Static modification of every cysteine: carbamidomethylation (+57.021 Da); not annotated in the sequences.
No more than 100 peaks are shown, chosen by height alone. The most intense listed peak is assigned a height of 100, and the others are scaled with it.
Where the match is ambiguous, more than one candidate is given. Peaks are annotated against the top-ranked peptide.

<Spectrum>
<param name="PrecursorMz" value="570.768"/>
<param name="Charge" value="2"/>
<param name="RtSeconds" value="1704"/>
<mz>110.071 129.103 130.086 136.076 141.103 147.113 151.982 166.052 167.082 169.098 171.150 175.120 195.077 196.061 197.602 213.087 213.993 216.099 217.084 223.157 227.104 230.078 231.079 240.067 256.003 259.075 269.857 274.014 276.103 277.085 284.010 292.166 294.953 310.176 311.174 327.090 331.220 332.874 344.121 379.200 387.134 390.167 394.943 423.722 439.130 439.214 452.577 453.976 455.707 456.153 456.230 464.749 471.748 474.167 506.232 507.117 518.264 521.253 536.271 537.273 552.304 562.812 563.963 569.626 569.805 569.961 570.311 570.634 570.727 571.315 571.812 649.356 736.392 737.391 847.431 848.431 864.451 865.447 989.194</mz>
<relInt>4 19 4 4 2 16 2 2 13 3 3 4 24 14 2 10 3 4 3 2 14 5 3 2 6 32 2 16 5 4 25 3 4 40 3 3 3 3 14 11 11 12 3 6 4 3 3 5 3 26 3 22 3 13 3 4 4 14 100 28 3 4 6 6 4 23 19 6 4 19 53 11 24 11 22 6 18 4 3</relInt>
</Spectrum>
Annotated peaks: y1-H2O 129.103, y1-NH3 130.086, immonium Y 136.076, y1 147.113, b2-CH4SO 213.087, internal QS 216.099, internal PE 227.104, b2-H2O 259.075, internal M[Oxidation]Q 276.103, b2 277.085, y2-H2O 292.166, y2 310.176, b3-H2O 387.134, internal PEY 390.167, y7-H2O^2+ 423.722, y3 439.214, b4-H2O 474.167, y4-H2O 518.264, y4 536.271, y4 M+1 537.273, y5 649.356, y6 736.392, y6 M+1 737.391, y7-NH3 847.431, y7-NH3 M+1 848.431, y7 864.451, y7 M+1 865.447
Suggested sequence: EM[Oxidation]QSLPEYK
Reliability: 0.99
Intensity explained: 50%; Protein: Insulin-like peptide INSL6 (INSL6, Q9Y581); Taxon: Homo sapiens; Neutral mass: 1139.521 Da; Residues whose order the peaks leave open: E1-M2

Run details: Sample from Homo sapiens. Fragmentation: HCD.